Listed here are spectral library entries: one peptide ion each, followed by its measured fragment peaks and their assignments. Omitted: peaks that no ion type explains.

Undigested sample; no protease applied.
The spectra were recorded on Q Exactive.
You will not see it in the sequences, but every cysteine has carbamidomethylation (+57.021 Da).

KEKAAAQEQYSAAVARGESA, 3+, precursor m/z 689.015
(918.465;100) = y10
(760.395;73) = y8
(831.433;64) = y9
(1081.525;52) = y11
(590.289;39) = y6
(599.353;17) = b6
(984.515;13) = b9
(492.760;9) = b9^2+
(258.109;9) = internal QE
(742.385;7) = y8-18
(1209.579;7) = y12
(177.087;7) = y2
(856.460;6) = b8
(519.253;6) = y5
(428.729;5) = b8^2+
(258.145;5) = b2
Match probability: 99%